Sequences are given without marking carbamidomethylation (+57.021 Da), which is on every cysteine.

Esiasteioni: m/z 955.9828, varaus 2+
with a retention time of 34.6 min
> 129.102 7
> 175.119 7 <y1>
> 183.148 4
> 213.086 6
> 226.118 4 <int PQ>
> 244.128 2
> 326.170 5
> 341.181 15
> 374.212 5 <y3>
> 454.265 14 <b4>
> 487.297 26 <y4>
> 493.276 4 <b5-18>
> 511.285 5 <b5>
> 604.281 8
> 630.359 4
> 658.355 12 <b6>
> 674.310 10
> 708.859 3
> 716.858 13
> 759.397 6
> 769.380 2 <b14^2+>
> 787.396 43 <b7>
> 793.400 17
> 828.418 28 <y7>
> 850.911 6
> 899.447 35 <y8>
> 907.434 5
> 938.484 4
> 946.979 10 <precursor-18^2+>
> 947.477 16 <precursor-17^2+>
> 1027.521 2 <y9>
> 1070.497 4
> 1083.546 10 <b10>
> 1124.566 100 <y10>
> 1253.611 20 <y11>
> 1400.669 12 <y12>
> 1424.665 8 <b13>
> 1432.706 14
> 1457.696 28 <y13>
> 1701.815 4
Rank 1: SLPRGFEPQAPEDLAQR (prob. 99%)
Modified residues: none
Theoretical neutral mass: 1909.9646 Da
Precursor error: -7.1 ppm
Matched intensity: 74%
Bonds covered: 10 of 16
Source protein: DNA-directed RNA polymerase II subunit GRINL1A (POLR2M, P0CAP2)
Location: 3-19
Taxon: Homo sapiens
Neutral mass: 1909.951 Da
Order not fixed by the main ion series: S1-R4, P11-D13, A15-Q16

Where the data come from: The sample derives from Homo sapiens. Method used for fragmentation: HCD.